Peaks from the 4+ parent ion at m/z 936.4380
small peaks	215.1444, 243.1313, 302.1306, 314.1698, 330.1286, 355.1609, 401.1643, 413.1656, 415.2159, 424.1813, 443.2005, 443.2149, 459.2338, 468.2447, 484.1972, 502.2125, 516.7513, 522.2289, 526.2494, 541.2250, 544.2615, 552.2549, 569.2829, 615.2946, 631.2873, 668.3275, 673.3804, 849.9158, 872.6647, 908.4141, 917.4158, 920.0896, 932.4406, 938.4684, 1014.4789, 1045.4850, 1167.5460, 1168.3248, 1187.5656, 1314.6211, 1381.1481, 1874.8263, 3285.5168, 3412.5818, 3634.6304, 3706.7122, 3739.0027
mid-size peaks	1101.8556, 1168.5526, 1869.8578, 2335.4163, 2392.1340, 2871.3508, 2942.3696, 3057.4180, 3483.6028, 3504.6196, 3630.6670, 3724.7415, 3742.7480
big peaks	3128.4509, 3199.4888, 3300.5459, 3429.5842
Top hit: LEAETAADAIDNHPGLEGATYSILEEDEDRGVWR 0.90
Chemical formula: C160H244N44O60
Precursor error: -4.4 ppm
Explained intensity: 62%
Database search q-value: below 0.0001
Precursor neutral mass: 3741.723 Da
Annotation:
mz,ion
243.1313,b(2)
314.1698,b(3)
330.1286,internal EAE
415.2159,a(4)
443.2149,b(4)
459.2338,y(7)^2
516.7513,y(8)^2
526.2494,b(5)-H2O
544.2615,b(5)
615.2946,b(6)
668.3275,b(7)-H2O
673.3804,y(5)
920.0896,y(24)^3
1014.4789,y(8)-H2O
1167.5460,y(32)^3
1187.5656,y(21)-H2O^2
2392.1340,y(21)
2871.3508,y(25)
2942.3696,y(26)
3057.4180,y(27)
3128.4509,y(28)
3199.4888,y(29)
3300.5459,y(30)
3412.5818,y(31)-NH3
3429.5842,y(31)
3483.6028,y(32)-NH3
3742.7480,prec

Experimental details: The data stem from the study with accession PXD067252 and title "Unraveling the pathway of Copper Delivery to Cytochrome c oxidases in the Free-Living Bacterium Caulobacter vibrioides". Taxon: Caulobacter vibrioides NA1000. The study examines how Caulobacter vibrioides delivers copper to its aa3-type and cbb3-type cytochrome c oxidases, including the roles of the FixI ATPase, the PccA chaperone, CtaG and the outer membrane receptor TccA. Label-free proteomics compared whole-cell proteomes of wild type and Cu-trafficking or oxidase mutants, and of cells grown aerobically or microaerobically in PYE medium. Sample conditions: strain: NA1000; material: whole cells. Protease: trypsin. MS/MS acquired on timsTOF Pro.